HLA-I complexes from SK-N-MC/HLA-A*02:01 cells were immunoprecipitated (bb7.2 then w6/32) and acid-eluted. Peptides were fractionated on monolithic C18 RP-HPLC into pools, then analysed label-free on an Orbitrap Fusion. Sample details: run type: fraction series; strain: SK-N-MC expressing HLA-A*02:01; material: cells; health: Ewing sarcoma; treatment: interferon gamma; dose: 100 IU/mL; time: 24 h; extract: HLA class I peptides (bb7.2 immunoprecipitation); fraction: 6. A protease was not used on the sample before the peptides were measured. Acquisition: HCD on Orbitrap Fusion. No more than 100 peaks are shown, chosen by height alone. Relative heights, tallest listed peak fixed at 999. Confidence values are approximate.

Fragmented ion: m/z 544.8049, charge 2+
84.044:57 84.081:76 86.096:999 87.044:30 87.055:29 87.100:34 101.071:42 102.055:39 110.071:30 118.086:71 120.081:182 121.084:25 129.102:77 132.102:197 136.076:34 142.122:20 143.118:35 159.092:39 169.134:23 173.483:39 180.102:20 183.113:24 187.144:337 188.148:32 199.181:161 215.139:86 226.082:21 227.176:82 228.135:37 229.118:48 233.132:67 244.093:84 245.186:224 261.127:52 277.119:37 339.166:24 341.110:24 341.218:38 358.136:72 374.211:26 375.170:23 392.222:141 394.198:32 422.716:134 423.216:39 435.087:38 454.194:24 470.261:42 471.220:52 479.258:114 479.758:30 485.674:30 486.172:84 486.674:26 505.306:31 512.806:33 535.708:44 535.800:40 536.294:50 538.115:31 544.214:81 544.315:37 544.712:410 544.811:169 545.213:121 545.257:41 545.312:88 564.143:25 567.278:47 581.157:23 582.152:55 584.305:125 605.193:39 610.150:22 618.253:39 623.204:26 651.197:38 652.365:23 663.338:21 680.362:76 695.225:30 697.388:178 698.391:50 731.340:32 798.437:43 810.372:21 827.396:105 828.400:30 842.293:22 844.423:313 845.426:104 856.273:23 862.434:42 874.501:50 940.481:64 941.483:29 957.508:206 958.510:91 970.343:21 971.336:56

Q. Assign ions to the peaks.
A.
m/z 84.04: imm E-H2O
m/z 86.10: imm L/I
m/z 87.06: imm N
m/z 87.10: imm L/I iso1
m/z 102.06: imm E
m/z 132.10: y1
m/z 199.18: a2
m/z 226.08: internal NE-H2O
m/z 227.18: b2
m/z 228.14: internal LN
m/z 233.13: internal IM[Oxidation]-CO
m/z 244.09: internal NE
m/z 245.19: y2
m/z 261.13: internal IM[Oxidation]
m/z 341.22: b3
m/z 358.14: internal NEN
m/z 374.21: y3-H2O
m/z 375.17: internal NIM[Oxidation]
m/z 392.22: y3
m/z 470.26: b4
m/z 471.22: internal LNEN
m/z 505.31: y4
m/z 512.81: precursor-CH4SO²⁺
m/z 535.80: precursor-H2O²⁺
m/z 536.29: precursor-NH3²⁺
m/z 567.28: b5-NH3
m/z 584.31: b5
m/z 680.36: b6-NH3
m/z 697.39: b6
m/z 698.39: b6 iso1
m/z 798.44: y7-CH4SO
m/z 827.40: b7-NH3
m/z 828.40: b7-NH3 iso1
m/z 844.42: b7
m/z 845.43: b7 iso1
m/z 862.43: y7
m/z 940.48: b8-NH3
m/z 941.48: b8-NH3 iso1
m/z 957.51: b8
m/z 958.51: b8 iso1

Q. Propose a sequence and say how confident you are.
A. LLNENIM[Oxidation]LL
How sure: high, 99%

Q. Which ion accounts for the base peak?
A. You are looking at imm L/I at m/z 86.096, which corresponds to the immonium ion of leucine or isoleucine.

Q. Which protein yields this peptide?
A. 26S proteasome non-ATPase regulatory subunit 12 (PSMD12, O00232), residues 82 to 90.

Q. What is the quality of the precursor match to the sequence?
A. The error is +0.5 ppm relative to the theoretical m/z of 544.8046.

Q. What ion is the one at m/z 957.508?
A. m/z 957.508 represents b8, namely the first 8 residues (LLNENIML), charge 1+.